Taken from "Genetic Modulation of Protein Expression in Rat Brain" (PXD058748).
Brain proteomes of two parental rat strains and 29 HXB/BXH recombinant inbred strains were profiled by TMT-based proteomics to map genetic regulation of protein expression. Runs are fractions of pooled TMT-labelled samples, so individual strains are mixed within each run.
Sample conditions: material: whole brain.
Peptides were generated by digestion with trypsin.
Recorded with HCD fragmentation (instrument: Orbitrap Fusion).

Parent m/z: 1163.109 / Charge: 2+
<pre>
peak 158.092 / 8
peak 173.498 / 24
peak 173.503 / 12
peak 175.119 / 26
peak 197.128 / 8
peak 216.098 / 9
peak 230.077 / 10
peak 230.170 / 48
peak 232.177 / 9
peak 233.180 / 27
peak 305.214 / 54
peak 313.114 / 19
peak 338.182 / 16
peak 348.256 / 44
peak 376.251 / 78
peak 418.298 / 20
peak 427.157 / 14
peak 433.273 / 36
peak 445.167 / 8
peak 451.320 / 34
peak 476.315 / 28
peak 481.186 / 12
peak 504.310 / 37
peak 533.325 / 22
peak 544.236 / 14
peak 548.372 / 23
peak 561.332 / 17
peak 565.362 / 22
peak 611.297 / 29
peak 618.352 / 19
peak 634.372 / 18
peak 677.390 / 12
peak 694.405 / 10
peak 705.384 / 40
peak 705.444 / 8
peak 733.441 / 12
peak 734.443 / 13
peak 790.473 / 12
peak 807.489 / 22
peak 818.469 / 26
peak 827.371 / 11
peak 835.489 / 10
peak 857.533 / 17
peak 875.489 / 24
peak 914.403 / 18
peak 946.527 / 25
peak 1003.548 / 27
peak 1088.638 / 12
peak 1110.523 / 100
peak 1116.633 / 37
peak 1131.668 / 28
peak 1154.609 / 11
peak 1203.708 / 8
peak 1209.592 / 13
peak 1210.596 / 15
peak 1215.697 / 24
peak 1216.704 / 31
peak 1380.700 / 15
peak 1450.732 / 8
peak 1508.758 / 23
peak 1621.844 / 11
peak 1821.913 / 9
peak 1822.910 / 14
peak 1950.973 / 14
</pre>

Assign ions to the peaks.
175.119: y1, 338.182: y2, 611.297: y4, 827.371: y6, 914.403: y7, 1110.523: y9, 1209.592: y10, 1450.732: y13, 1821.913: y18, 376.251: b1, 433.273: b2, 504.310: b3, 561.332: b4, 618.352: b5, 705.384: b6, 818.469: b7, 875.489: b8, 946.527: b9, 1003.548: b10, 1116.633: b11, 1215.697: b12, 158.092: y1-NH3, 481.186: y3-NH3, 348.256: a1, 476.315: a3, 677.390: a6, 790.473: a7, 1088.638: a11, 1154.609: precursor-NH3++, 197.128: int VP, 305.214: cleaved tag, 1210.596: y10 isotope, 1216.704: b12 isotope, 1822.910: y18 isotope

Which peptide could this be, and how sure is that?
[+304.2071]-AGAGGSLGAGLVPVSSELC[+57.0215]YR
Confidence in the match: 0.99
Other possibilities: -